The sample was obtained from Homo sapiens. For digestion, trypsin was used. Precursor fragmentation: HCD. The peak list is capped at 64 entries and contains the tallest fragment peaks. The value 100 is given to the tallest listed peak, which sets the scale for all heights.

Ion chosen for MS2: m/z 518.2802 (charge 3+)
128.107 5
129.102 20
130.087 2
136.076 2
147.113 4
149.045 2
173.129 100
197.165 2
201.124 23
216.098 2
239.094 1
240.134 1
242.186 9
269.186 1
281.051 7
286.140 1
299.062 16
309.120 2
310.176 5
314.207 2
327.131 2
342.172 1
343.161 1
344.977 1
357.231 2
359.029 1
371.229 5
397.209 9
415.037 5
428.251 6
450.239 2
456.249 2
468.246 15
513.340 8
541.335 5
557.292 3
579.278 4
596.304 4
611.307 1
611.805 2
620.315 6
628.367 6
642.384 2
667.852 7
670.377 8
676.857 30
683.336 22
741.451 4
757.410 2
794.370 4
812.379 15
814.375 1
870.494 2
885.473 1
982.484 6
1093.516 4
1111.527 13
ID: SIIKEGIESQASYK - 0.99
Mods: none
Calculated mass: 1551.8144 Da
Explained intensity: 80%
Bonds covered: 12 of 13
Species: Homo sapiens
Annotated peaks: 147.113 (y1); 310.176 (y2); 397.209 (y3); 468.246 (y4); 596.304 (y5); 683.336 (y6); 342.172 (y6²⁺); 812.379 (y7); 982.484 (y9); 1111.527 (y10); 620.315 (y11²⁺); 676.857 (y12²⁺); 201.124 (b2); 314.207 (b3); 628.367 (b6); 741.451 (b7); 371.229 (b7²⁺); 870.494 (b8); 129.102 (y1-H2O); 130.087 (y1-NH3); 450.239 (y4-H2O); 579.278 (y5-NH3); 794.370 (y7-H2O); 1093.516 (y10-H2O); 611.307 (y11-H2O²⁺); 611.805 (y11-NH3²⁺); 667.852 (y12-H2O²⁺); 173.129 (a2); 216.098 (internal SQ); 242.186 (internal IK); 428.251 (internal IKEG); 136.076 (Y immonium)